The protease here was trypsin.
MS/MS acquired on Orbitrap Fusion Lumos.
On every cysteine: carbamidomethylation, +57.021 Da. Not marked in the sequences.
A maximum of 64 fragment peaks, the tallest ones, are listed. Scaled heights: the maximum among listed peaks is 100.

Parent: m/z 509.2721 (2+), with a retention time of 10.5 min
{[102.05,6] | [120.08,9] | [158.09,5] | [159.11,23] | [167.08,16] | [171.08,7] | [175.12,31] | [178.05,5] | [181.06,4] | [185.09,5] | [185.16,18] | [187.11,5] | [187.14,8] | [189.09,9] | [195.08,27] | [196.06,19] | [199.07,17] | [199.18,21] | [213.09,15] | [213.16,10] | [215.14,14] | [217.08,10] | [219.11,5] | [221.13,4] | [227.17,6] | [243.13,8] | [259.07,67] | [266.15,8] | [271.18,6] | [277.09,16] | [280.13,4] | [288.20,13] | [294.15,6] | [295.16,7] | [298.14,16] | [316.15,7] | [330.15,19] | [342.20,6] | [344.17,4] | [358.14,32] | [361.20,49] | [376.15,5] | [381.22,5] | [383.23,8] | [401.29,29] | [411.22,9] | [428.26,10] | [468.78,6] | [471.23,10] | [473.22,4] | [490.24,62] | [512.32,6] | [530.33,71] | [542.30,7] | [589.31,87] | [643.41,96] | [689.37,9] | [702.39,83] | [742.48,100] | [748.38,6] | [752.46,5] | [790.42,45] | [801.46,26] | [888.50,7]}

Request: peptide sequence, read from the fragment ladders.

Converting the precursor at m/z 509.2721 (2+) to neutral mass gives 1016.530 Da.

The y series goes from the C-terminus, and its starting value is water plus a proton (19.018):
y1 175.12: +156.10 = R
y2 361.20: +186.08 = W
y3 490.24: +129.04 = E
y4 589.31: +99.07 = V
y5 702.39: +113.08 = L/I
y6 801.46: +99.07 = V
Taking the last y ion from MH+ leaves 216.08 = maybe D + T, or E + S; order not shown

From the N-terminus, the b series, with one proton (1.007) as its origin:
b2 217.08: +216.07 = maybe D + T, or E + S; order not shown
b3 316.15: +99.07 = V

From these steps alone: {216.07}VLVEWR. Any L could be I.

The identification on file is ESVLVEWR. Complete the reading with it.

216.07 = ES (calculated 216.075)
Whole peptide: calculated 1016.529 Da, measured 1016.530.

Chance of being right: 99%
Peaks accounted for:
175.12	y1
361.20	y2
490.24	y3
589.31	y4
702.39	y5
801.46	y6
217.08	b2
316.15	b3
158.09	y1-NH3
344.17	y2-NH3
473.22	y3-NH3
199.07	b2-H2O
298.14	b3-H2O
411.22	b4-H2O
102.05	a1
189.09	a2
342.20	internal LVE